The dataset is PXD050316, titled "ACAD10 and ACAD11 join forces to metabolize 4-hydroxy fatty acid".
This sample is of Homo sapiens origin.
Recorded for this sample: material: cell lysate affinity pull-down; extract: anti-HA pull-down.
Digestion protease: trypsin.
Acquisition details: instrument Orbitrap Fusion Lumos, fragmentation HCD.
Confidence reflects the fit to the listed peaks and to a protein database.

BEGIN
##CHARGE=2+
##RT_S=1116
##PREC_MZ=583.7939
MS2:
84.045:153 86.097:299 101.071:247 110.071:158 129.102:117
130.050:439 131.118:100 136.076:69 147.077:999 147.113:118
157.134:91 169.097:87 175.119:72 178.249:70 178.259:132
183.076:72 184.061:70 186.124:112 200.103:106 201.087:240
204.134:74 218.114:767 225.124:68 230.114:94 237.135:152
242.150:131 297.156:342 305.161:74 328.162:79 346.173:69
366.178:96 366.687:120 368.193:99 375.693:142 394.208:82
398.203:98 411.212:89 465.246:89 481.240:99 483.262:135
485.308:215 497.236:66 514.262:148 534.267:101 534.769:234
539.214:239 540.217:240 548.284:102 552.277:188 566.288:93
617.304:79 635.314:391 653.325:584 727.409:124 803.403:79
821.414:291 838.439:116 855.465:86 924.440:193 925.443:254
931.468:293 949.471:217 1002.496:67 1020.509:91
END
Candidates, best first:
1. SPAGPAATPAQAQ, 98%
Elemental formula: C49H79N15O18
Monoisotopic mass: 1165.5728 Da
Mass error: +0.4 ppm
Intensity explained: 58%
Bond coverage: 6 of 12
Neutral mass: 1165.573 Da
Stretches of unproven order: S1-A6, P9-A10
Fragment annotation: 147.077 [y(1)] | 218.114 [y(2)] | 653.325 [b(8)] | 130.050 [y(1)-NH3] | 635.314 [b(8)-H2O] | 297.156 [internal-PAQ] | 931.468 [b(11)-H2O] | 821.414 [b(10)] | 101.071 [imm(Q)] | 201.087 [y(2)-NH3] | 949.471 [b(11)] | 552.277 [b(7)] | 84.045 [imm(Q-NH3)] | 514.262 [y(5)] | 200.103 [y(2)-H2O] | 534.267 [b(7)-H2O] | 481.240 [b(6)] | 368.193 [internal-PAQA] | 398.203 [internal-TPAQ] | 1020.509 [b(12)] | 465.246 [internal-PAGPAA] | 169.097 [internal-PA] | 394.208 [internal-PAGPA] | 328.162 [y(3)-H2O] | 803.403 [b(10)-H2O] | 346.173 [y(3)] | 1002.496 [b(12)-H2O] | 497.236 [y(5)-NH3]